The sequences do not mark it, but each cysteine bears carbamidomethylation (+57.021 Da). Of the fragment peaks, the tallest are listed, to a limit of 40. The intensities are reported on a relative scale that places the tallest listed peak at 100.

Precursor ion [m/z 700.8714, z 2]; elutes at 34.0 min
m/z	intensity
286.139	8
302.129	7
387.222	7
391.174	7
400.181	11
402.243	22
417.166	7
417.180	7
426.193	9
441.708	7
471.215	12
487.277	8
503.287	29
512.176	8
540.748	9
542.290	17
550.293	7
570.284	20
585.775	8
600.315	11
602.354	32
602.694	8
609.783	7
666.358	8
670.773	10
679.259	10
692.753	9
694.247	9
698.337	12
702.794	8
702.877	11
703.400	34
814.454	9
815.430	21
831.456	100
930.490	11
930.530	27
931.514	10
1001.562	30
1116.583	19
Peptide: AGGVDAVQTVTGGLR (99%)
Modifications: none | Chemical formula: C58H101N19O21 | Calculated monoisotopic mass: 1399.7419 Da | Precursor error: -9.8 ppm | Measured neutral mass: 1399.728 Da | Order not fixed by the main ion series: A1-V4, G12-R15
Explained peaks: 402.243 [y4] | 503.287 [y5 +T] | 602.354 [y6 +V] | 703.400 [y7 +T] | 831.456 [y8 +Q] | 930.530 [y9 +V] | 1001.562 [y10 +A] | 1116.583 [y11 +D] | 400.181 [b5] | 471.215 [b6 +A] | 570.284 [b7 +V] | 698.337 [b8 +Q] | 550.293 [y11-NH3^2] | 542.290 [a7] | 286.139 [internal VDA]

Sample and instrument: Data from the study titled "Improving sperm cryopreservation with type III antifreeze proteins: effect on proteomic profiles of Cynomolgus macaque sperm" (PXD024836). Recorded for this sample: organism: Macaca fascicularis; material: sperm. Proteolysis: trypsin. Instrument used: timsTOF Pro.